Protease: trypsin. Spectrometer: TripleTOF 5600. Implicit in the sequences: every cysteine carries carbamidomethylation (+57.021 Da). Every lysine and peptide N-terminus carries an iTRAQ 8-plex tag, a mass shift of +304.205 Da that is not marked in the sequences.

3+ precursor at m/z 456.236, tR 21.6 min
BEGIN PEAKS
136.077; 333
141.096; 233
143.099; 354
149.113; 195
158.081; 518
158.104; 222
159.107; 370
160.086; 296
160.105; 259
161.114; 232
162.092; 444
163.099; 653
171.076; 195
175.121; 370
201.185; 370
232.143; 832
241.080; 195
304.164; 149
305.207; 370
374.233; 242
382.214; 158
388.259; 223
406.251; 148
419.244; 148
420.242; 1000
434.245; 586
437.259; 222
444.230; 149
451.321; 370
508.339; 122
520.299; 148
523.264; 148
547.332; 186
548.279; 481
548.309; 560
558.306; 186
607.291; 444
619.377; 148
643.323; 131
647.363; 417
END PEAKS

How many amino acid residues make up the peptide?
The peptide is 9 residues long.

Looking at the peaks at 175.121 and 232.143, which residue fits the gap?
Between the peaks lies a gap of 57.022, matching glycine (G), for which the residue mass is 57.021.

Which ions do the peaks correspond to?
175.121 (y1 +R), 232.143 (y2 +G), 444.230 (y4 +PD), 607.291 (y5 +Y), 420.242 (b1 +D), 548.309 (b2 +Q), 647.363 (b3 +V), 520.299 (a2), 619.377 (a3), 136.077 (immonium Y)

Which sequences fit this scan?
DQVIYPDGR (confidence 0.98)